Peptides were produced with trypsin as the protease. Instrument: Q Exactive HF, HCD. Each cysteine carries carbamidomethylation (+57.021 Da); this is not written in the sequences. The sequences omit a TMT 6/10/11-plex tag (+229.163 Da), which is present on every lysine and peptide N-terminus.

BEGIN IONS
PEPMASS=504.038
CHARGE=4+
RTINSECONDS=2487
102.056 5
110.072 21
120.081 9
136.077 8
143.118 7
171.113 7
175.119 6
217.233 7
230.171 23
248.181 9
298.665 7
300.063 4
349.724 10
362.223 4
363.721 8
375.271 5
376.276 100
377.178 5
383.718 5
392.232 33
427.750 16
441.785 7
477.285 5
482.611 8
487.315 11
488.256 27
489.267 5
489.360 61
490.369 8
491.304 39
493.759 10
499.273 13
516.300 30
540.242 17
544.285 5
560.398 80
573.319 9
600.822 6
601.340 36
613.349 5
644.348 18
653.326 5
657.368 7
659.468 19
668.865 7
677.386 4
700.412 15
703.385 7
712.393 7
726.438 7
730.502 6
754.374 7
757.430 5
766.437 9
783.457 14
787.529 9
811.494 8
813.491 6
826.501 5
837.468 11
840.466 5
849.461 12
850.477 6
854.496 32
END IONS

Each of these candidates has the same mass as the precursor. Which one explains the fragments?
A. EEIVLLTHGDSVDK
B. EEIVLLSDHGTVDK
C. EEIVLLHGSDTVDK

Candidate A: EEIVLLTHGDSVDK. Ion matches (b and y): 13 for A, 10 for B and 10 for C.

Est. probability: 0.99
Peaks accounted for:
376.28 → y1
491.30 → y2
849.46 → y6
493.76 → y7++
544.29 → y8++
600.82 → y9++
657.37 → y10++
488.26 → b2
601.34 → b3
700.41 → b4
813.49 → b5
668.87 → b10++
712.39 → b11++
703.39 → b11-H2O++
102.06 → Imm-E
110.07 → Imm-H
230.17 → whole tag
Looks chimeric with: DVEALTLYSDR (3+), giving y1 175.12, y3 377.18, y4 540.24, b4 644.35, y5 653.33, y6 754.37, b5 757.43